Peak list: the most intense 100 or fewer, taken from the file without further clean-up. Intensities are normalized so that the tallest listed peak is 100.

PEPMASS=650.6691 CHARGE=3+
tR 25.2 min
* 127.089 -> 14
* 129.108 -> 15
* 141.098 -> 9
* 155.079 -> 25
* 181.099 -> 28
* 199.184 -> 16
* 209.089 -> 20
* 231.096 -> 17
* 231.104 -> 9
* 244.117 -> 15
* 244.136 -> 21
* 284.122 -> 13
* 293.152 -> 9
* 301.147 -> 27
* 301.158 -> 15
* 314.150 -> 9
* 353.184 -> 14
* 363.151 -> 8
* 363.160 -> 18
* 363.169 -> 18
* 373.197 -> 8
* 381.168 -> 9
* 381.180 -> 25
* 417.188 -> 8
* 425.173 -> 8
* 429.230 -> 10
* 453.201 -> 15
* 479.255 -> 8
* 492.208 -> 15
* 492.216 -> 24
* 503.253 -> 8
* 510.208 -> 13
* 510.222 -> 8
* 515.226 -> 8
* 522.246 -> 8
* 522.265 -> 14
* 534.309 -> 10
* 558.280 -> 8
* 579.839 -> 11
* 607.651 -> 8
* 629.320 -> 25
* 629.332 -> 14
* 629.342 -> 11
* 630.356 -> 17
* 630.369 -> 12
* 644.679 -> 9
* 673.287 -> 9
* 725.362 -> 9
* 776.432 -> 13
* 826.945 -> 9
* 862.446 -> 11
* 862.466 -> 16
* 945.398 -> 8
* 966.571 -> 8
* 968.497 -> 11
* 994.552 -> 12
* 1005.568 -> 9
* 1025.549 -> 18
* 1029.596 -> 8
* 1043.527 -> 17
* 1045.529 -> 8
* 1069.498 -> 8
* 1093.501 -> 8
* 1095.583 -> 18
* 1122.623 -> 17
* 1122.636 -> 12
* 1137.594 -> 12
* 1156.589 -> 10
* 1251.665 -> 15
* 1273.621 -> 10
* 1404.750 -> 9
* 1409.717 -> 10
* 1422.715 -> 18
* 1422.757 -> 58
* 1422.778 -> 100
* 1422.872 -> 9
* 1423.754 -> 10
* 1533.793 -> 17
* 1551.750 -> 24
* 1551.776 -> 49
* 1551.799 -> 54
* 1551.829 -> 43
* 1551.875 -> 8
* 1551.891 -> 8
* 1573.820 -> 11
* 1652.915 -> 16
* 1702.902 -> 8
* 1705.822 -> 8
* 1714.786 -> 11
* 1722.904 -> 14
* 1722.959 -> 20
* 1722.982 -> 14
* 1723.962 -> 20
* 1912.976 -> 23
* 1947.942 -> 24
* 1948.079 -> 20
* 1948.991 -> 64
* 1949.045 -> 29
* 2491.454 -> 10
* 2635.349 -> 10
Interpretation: EPATEYTLRIFAEKGPQ
Estimated probability: 0.99
Next best: nothing close
Chemical formula: C88H136N22O28 | Precursor mass error: -2.0 ppm | Backbone bonds with an ion: 10 of 16 | Source protein: Tenascin (TNC, P24821) | Position in protein: 1858-1874 | Species: Homo sapiens
Peaks accounted for:
ion	m/z
y3	301.147
y5	558.280
y6	629.320
y10(2+)	579.839
y11(2+)	630.356
y12	1422.778
y13	1551.829
y14(2+)	826.945
y15(2+)	862.446
y16(3+)	607.651
y3-NH3	284.122
y12-H2O	1404.750
y13-H2O	1533.793
b2-H2O	209.089
b4-H2O	381.180
b5-H2O	510.222
b6-H2O	673.287
b9-H2O	1043.527
b9-H2O(2+)	522.265
b10-H2O	1156.589
precursor-H2O(3+)	644.679

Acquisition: Organism: Homo sapiens. Recorded for this sample: run type: fraction series; strain: IHW09052; material: HLA-homozygous B lymphoblastoid cells; medium: RPMI with 15% fetal bovine serum and sodium pyruvate; extract: HLA-DQ-bound peptides (SPVL3 antibody affinity eluate); fraction: RP-HPLC fraction 22. Protease digestion: not performed. Instrument of acquisition: TripleTOF 5600.